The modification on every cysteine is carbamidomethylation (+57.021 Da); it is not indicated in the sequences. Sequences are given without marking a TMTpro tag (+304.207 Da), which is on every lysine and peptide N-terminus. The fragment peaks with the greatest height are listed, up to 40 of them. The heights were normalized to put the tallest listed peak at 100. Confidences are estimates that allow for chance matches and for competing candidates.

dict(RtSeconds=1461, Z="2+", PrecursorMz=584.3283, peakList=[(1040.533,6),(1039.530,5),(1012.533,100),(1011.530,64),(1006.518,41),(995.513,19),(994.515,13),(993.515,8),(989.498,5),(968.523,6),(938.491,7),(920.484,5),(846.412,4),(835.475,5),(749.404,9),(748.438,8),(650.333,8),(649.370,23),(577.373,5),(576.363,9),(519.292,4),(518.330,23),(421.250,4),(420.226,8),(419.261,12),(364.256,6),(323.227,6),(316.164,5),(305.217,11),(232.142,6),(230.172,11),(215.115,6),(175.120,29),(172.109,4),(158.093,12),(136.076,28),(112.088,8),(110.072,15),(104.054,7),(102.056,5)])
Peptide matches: {"NVMVSTGR": 0.99}
Modifications: only the fixed ones
Molecular formula: C42[13C]7H87N13[15N]2O15S
Precursor mass error: +1.6 ppm
Intensity explained: 33%
Precursor neutral mass: 1166.642 Da
Order not fixed by the main ion series: none
Ions assigned: y1 (175.120), b2 (518.330), b3 (649.370), b1 (419.261), y1-NH3 (158.093), whole tag (305.217), y7 (749.404), b4 (748.438), y4 (420.226), y6 (650.333), immonium R-NH3 (112.088), immonium M (104.054), y2 (232.142), y2-NH3 (215.115), y3-NH3 (316.164), b5 (835.475), y5 (519.292)

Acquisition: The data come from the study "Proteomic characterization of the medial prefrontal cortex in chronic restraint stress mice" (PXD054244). The biological material was derived from Mus musculus. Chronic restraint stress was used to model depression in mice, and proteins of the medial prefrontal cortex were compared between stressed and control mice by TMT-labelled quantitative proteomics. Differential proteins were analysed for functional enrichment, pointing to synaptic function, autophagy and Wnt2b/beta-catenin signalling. Sample conditions: material: medial prefrontal cortex. The digestion used trypsin. Measurements were performed with Orbitrap Fusion Lumos as the instrument.